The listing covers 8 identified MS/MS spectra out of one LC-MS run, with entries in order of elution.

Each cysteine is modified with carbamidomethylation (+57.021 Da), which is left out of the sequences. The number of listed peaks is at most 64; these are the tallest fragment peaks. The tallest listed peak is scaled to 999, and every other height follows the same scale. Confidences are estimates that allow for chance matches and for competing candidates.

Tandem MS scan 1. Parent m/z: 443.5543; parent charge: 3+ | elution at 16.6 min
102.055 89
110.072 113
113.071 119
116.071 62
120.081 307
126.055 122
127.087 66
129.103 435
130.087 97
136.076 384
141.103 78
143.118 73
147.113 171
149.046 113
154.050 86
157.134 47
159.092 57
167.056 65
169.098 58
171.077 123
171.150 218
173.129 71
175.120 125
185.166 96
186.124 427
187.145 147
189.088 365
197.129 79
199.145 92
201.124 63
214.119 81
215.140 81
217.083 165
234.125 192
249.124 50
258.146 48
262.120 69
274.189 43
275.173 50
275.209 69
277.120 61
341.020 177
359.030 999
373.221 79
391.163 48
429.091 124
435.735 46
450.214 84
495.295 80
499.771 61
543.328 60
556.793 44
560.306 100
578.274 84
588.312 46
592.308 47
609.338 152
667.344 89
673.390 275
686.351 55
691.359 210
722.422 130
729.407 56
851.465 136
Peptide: SENFEINGYKK
Probability: 99%
Modified residues: none | Theoretical neutral mass: 1327.6408 Da | Error: +0.2 ppm | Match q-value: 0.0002 | Observed mass: 1327.641 Da
Ion assignments: 147.113 = y1 | 275.209 = y2 | 495.295 = y4 | 609.338 = y5 | 722.422 = y6 | 851.465 = y7 | 499.771 = y8 2+ | 556.793 = y9 2+ | 217.083 = b2 | 129.103 = y1-H2O | 130.087 = y1-NH3 | 592.308 = y5-NH3 | 189.088 = a2 | 391.163 = ENF internal | 102.055 = Imm-E | 120.081 = Imm-F | 136.076 = Imm-Y

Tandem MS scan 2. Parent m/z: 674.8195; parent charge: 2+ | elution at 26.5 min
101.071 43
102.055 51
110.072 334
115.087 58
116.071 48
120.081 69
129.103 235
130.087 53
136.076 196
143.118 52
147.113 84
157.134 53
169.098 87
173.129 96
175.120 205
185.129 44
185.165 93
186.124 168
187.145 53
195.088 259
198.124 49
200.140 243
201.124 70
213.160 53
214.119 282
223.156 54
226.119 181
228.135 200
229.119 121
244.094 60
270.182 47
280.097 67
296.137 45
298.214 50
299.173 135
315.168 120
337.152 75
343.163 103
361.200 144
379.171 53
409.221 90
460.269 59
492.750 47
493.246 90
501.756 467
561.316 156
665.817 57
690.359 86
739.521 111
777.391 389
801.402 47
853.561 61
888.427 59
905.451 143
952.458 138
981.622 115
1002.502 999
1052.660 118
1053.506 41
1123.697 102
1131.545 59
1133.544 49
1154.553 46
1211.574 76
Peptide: HGTTPSIMDYAR
Probability: 99%
Modified residues: none | Theoretical neutral mass: 1347.6241 Da | Error: +0.2 ppm | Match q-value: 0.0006 | Observed mass: 1347.624 Da
Ion assignments: 175.120 = y1 | 409.221 = y3 | 952.458 = y8 | 1053.506 = y9 | 1154.553 = y10 | 1211.574 = y11 | 195.088 = b2 | 296.137 = b3 | 379.171 = b4-H2O | 665.817 = p-H2O 2+ | 110.072 = Imm-H | 136.076 = Imm-Y

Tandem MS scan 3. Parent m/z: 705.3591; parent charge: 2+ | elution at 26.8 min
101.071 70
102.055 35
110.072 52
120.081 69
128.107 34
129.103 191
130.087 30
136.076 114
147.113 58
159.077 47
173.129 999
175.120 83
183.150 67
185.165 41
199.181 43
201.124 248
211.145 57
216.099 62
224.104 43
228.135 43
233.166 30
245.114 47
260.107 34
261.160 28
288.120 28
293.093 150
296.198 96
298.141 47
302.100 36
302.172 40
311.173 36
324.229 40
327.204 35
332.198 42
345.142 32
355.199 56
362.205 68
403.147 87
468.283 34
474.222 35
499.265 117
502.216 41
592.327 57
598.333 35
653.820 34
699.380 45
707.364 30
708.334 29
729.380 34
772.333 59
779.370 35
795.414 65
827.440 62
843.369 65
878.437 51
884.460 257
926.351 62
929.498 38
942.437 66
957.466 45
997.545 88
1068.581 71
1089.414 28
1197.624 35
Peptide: GSPIIVAGGYGM[Oxidation]GSK
Probability: 90%
Modified residues: oxidation on M12 | Theoretical neutral mass: 1408.7021 Da | Error: +1.1 ppm | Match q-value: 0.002 | Observed mass: 1408.704 Da
Ion assignments: 147.113 = y1 | 772.333 = y8 | 843.369 = y9 | 942.437 = y10 | 355.199 = b4 | 468.283 = b5 | 129.103 = y1-H2O | 130.087 = y1-NH3 | 708.334 = y8-CH4SO | 779.370 = y9-CH4SO | 878.437 = y10-CH4SO | 224.104 = b3-H2O | 327.204 = a4 | 136.076 = Imm-Y

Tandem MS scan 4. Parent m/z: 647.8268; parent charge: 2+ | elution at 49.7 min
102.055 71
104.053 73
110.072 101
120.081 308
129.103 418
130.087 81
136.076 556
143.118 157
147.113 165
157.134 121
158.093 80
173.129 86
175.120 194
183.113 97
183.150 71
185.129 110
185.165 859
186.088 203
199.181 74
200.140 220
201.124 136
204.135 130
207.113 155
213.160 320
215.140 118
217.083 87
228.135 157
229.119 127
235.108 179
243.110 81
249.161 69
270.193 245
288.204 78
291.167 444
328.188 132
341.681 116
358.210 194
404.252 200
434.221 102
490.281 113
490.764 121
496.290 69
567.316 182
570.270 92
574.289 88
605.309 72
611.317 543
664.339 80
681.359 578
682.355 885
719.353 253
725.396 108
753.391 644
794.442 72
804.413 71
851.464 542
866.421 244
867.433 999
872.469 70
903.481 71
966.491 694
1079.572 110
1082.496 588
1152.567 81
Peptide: VLDTFNDMALR
Probability: 99%
Modified residues: none | Theoretical neutral mass: 1293.6387 Da | Error: +0.3 ppm | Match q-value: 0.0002 | Observed mass: 1293.639 Da
Ion assignments: 175.120 = y1 | 288.204 = y2 | 490.281 = y4 | 605.309 = y5 | 719.353 = y6 | 866.421 = y7 | 1082.496 = y9 | 213.160 = b2 | 328.188 = b3 | 158.093 = y1-NH3 | 270.193 = y2-H2O | 185.165 = a2 | 104.053 = Imm-M | 120.081 = Imm-F

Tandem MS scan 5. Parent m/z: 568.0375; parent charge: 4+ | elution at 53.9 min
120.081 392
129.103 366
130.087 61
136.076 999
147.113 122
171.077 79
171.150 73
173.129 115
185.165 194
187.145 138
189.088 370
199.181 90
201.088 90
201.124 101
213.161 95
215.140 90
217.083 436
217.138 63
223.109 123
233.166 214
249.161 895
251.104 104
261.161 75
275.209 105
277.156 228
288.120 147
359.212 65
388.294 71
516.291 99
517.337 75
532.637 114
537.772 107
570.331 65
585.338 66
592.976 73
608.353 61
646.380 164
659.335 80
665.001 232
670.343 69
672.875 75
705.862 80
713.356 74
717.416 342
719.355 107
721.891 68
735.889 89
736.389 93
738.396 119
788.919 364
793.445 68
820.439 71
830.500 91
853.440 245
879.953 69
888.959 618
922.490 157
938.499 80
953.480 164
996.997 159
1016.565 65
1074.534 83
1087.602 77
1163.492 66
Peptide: IYSEAETMEKADALAEEIKK
Probability: 99%
Modified residues: none | Theoretical neutral mass: 2268.1195 Da | Error: +0.6 ppm | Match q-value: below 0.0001 | Observed mass: 2268.121 Da
Ion assignments: 147.113 = y1 | 275.209 = y2 | 388.294 = y3 | 517.337 = y4 | 646.380 = y5 | 717.416 = y6 | 359.212 = y6 2+ | 830.500 = y7 | 1016.565 = y9 | 1087.602 = y10 | 608.353 = y11 2+ | 672.875 = y12 2+ | 738.396 = y13 2+ | 788.919 = y14 2+ | 853.440 = y15 2+ | 888.959 = y16 2+ | 592.976 = y16 3+ | 953.480 = y17 2+ | 996.997 = y18 2+ | 665.001 = y18 3+ | 719.355 = y19 3+ | 277.156 = b2 | 129.103 = y1-H2O | 130.087 = y1-NH3 | 879.953 = y16-H2O 2+ | 249.161 = a2 | 189.088 = SE-CO internal | 201.088 = EA internal | 217.083 = SE internal | 223.109 = YS-CO internal | 251.104 = YS internal | 288.120 = SEA internal | 136.076 = Imm-Y

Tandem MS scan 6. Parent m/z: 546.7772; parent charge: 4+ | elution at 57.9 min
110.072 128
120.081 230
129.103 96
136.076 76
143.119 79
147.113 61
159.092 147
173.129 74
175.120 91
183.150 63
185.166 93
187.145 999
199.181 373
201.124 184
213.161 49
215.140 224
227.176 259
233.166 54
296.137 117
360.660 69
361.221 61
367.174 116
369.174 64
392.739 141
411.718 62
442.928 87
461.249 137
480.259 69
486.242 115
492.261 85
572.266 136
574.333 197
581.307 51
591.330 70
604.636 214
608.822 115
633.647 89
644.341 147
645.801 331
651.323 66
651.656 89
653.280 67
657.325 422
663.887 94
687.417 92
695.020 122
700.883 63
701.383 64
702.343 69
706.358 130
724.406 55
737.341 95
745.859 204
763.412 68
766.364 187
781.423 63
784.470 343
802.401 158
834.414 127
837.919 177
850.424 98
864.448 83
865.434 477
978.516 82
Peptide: TLASHALSIFGDHQDVMSVR
Probability: 99%
Modified residues: none | Theoretical neutral mass: 2183.0793 Da | Error: +0.2 ppm | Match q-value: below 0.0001 | Observed mass: 2183.080 Da
Ion assignments: 175.120 = y1 | 361.221 = y3 | 492.261 = y4 | 591.330 = y5 | 706.358 = y6 | 834.414 = y7 | 486.242 = y8 2+ | 572.266 = y10 2+ | 645.801 = y11 2+ | 702.343 = y12 2+ | 745.859 = y13 2+ | 802.401 = y14 2+ | 837.919 = y15 2+ | 604.636 = y16 3+ | 633.647 = y17 3+ | 657.325 = y18 3+ | 695.020 = y19 3+ | 215.140 = b2 | 581.307 = b6 | 781.423 = b8 | 737.341 = y13-NH3 2+ | 763.412 = b8-H2O | 187.145 = a2 | 173.129 = LS-CO internal | 201.124 = LS internal | 296.137 = ASH internal | 367.174 = ASHA internal | 110.072 = Imm-H | 120.081 = Imm-F
Another precursor seems to contribute: WAIDHNIPLLTNAR (3+, m/z 545.30): 461.249 = y4 | 574.333 = y5 | 687.417 = y6 | 784.470 = y7 | 850.424 = b7

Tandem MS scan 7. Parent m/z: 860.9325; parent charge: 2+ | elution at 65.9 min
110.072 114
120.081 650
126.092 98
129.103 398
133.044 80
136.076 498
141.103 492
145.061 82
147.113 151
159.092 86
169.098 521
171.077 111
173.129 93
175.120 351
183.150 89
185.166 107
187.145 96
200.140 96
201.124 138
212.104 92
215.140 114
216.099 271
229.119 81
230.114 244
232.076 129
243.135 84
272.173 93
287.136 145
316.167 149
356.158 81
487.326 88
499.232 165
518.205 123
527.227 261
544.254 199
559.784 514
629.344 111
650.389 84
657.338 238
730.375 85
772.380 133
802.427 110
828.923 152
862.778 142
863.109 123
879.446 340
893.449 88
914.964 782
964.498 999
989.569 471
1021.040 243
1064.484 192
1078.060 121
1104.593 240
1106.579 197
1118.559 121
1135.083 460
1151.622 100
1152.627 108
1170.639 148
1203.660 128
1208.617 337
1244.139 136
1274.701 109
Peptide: SGAACAVDPELYNILK
Probability: 99%
Modified residues: only the fixed ones | Theoretical neutral mass: 1719.8502 Da | Error: +0.2 ppm | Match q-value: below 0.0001 | Observed mass: 1719.850 Da
Ion assignments: 147.113 = y1 | 487.326 = y4 | 650.389 = y5 | 989.569 = y8 | 1104.593 = y9 | 1203.660 = y10 | 1274.701 = y11 | 145.061 = b2 | 216.099 = b3 | 287.136 = b4 | 518.205 = b6 | 129.103 = y1-H2O | 629.344 = y11-NH3 2+ | 133.044 = Imm-C(cam) | 136.076 = Imm-Y

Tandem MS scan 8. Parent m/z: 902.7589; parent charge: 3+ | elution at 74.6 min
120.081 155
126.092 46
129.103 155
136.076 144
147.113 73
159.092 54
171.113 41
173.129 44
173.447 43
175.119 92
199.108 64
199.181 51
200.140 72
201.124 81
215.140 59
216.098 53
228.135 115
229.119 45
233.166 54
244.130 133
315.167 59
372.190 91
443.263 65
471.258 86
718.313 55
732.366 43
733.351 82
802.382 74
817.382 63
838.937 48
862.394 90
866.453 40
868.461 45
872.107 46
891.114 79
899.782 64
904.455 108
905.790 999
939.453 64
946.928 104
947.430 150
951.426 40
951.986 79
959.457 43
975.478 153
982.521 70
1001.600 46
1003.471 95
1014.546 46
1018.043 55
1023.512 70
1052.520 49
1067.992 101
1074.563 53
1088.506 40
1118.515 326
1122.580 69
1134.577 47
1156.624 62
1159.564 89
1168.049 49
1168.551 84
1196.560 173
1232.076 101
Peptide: SGVAGVTEISSDMRDIEAAVENGNER
Probability: 99%
Modified residues: none | Theoretical neutral mass: 2705.2563 Da | Error: -0.5 ppm | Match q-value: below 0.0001 | Observed mass: 2705.255 Da
Ion assignments: 175.119 = y1 | 718.313 = y6 | 817.382 = y7 | 959.457 = y9 | 1088.506 = y10 | 802.382 = y14 2+ | 946.928 = y17 2+ | 1003.471 = y18 2+ | 1067.992 = y19 2+ | 1118.515 = y20 2+ | 1168.049 = y21 2+ | 1196.560 = y22 2+ | 1232.076 = y23 2+ | 244.130 = b3 | 315.167 = b4 | 372.190 = b5 | 471.258 = b6 | 443.263 = a6 | 228.135 = GVA internal | 947.430 = y17 2+ isotope | 1168.551 = y21 2+ isotope

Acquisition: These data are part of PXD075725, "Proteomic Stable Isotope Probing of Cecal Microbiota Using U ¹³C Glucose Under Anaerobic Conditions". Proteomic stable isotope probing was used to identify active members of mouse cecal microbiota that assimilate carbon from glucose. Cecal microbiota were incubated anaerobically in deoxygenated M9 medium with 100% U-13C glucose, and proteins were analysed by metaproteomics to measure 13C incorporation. Sample conditions: organism: mouse cecal microbiota; treatment: 100% U-13C glucose labelling; medium: deoxygenated M9 medium with 0.3 g/L sodium thioglycolate; setting: anaerobic incubation. The digesting enzyme was trypsin. Fragmentation by HCD; spectra measured on Orbitrap Fusion Lumos.